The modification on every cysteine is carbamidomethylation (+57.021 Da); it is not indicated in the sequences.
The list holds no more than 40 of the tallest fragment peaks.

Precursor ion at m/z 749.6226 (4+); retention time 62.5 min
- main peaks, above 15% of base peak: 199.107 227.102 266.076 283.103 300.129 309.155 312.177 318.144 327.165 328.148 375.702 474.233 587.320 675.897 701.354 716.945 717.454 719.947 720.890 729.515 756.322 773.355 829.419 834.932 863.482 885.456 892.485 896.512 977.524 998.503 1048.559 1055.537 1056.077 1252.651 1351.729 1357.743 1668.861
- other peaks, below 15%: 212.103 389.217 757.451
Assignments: 312.177 is y2 +HR, 375.702 is y6++, 863.482 is y7 +L, 977.524 is y8 +N, 1048.559 is y9 +A, 1252.651 is y11 +GF, 1351.729 is y12 +V, 1668.861 is y15 +PGY, 834.932 is y15++, 885.456 is y16++ +T, 998.503 is y18++ +PE, 300.129 is b2 +(+43.01)-QQ, 773.355 is b6, 283.103 is b2-NH3, 756.322 is b6-NH3, 199.107 is internal-PT, 212.103 is internal-NP, 227.102 is internal-PE, 309.155 is internal-QPT-H2O, 318.144 is internal-PGY, 327.165 is internal-QPT, 328.148 is internal-PET, 389.217 is internal-QFI, 474.233 is internal-PTQF, 587.320 is internal-PTQFI
Sequence: (+43.01)-QQPTQFINPETPGYVGFANLPNQVHR 99%
PTMs: carbamylation on the N-terminus
Chemical formula: C134H199N39O40
Intensity explained: 65%
Bond coverage: 12 of 25
Taxon: Homo sapiens
Neutral mass: 2994.461 Da
Order not shown by the fragments: Q1-Q2, P3-F6, I7-N8, P9-E10, P12-Y14, G16-F17, P21-V24, H25-R26

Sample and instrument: The biological material was derived from Homo sapiens. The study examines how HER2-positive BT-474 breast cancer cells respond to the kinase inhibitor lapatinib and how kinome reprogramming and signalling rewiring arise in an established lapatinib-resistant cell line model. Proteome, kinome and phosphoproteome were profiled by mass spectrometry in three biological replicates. Recorded for this sample: strain: BT-474; material: cultured breast cancer cells; extract: full proteome, hydrophilic strong anion exchange fractionation; fraction: 5. Proteins were cut into peptides with trypsin. The technique used to fragment the peptides was HCD.